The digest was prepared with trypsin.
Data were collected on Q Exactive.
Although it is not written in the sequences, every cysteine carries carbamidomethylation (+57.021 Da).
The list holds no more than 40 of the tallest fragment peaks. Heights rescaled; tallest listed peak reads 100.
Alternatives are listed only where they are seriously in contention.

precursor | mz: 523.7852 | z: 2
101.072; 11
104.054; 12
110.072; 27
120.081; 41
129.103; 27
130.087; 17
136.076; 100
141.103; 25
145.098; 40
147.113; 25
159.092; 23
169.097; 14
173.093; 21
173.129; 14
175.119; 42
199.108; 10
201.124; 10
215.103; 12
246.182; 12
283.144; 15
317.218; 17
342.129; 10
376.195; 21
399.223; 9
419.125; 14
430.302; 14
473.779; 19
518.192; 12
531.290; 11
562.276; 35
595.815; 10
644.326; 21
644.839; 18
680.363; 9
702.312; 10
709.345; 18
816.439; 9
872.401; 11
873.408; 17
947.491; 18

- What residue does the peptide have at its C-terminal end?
  Residue: lysine (K).

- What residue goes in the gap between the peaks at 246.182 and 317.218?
  Gap 71.036: alanine (A), residue mass 71.037.

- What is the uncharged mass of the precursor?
  Neutral mass = 2 × (m/z − 1.00728) = 1045.556 Da.

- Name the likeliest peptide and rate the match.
  1. VN(deam)GMDVLAVK [near certain]

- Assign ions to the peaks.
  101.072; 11 unassigned
104.054; 12 Imm-M
110.072; 27 unassigned
120.081; 41 unassigned
129.103; 27 y(1)-H2O
130.087; 17 y(1)-NH3
136.076; 100 unassigned
141.103; 25 unassigned
145.098; 40 unassigned
147.113; 25 y(1)
159.092; 23 unassigned
169.097; 14 unassigned
173.093; 21 unassigned
173.129; 14 unassigned
175.119; 42 unassigned
199.108; 10 unassigned
201.124; 10 unassigned
215.103; 12 b(2)
246.182; 12 y(2)
283.144; 15 unassigned
317.218; 17 y(3)
342.129; 10 unassigned
376.195; 21 unassigned
399.223; 9 unassigned
419.125; 14 unassigned
430.302; 14 y(4)
473.779; 19 unassigned
518.192; 12 b(5)
531.290; 11 unassigned
562.276; 35 unassigned
595.815; 10 unassigned
644.326; 21 unassigned
644.839; 18 unassigned
680.363; 9 unassigned
702.312; 10 unassigned
709.345; 18 unassigned
816.439; 9 unassigned
872.401; 11 unassigned
873.408; 17 unassigned
947.491; 18 y(9)

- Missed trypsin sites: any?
  No.

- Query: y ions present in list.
  y1, y2, y3, y4 and y9.

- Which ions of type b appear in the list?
  b2 and b5.

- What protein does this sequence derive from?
  Pyruvate dehydrogenase E1 component subunit alpha (ace-2, Q7RYJ2), residues 278 to 287.